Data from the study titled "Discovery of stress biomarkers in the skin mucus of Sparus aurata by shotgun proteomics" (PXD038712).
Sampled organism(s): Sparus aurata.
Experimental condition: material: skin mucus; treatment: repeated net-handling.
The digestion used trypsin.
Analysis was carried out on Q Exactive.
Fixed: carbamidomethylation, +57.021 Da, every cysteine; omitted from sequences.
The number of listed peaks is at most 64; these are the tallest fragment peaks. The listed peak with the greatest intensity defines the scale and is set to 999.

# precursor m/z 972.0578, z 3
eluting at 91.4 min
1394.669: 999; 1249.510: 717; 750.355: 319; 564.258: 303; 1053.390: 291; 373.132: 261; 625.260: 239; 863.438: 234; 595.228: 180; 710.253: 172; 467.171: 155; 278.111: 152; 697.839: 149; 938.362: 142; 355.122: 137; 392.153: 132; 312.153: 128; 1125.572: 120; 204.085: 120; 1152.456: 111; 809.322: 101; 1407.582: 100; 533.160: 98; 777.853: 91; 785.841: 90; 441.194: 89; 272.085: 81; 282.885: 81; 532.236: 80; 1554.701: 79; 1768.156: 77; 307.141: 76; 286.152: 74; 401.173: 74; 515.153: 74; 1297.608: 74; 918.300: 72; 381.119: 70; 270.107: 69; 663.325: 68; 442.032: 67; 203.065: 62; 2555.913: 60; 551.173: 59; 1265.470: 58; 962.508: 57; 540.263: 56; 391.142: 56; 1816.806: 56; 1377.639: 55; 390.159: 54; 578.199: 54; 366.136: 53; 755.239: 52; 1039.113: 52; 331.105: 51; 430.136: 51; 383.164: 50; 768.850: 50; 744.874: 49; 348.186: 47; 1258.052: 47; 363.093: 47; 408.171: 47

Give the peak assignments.
| m/z | ion |
|---|---|
| 278.11 | b2+ |
| 307.14 | y2+ |
| 312.15 | internal PVD |
| 381.12 | internal YGC |
| 392.15 | b3+ |
| 441.19 | internal PVDE |
| 467.17 | y3+ |
| 540.26 | internal PVDEV |
| 578.20 | y4-NH3+ |
| 595.23 | y4+ |
| 625.26 | y10++ |
| 710.25 | y5+ |
| 755.24 | b6-NH3+ |
| 809.32 | y6+ |
| 918.30 | b7-NH3+ |
| 938.36 | y7+ |
| 1053.39 | y8+ |
| 1152.46 | y9+ |
| 1249.51 | y10+ |
| 1265.47 | b10+ |
| 1407.58 | y12+ |

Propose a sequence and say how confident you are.
YNNYGCYCGLGGQGTPVDEVDQCCK
Est. probability: 99%
Probable second peptide in the scan: DSSTCPGDYVLSVSENSK, charge 2, m/z 972.93; its peaks: b2+ 203.07, y3+ 348.19, b4+ 391.14, b5+ 551.17, y5+ 564.26, y6+ 663.33, y7+ 750.36, y8+ 863.44, y9+ 962.51, y10+ 1125.57, y12+ 1297.61, y13+ 1394.67, y14+ 1554.70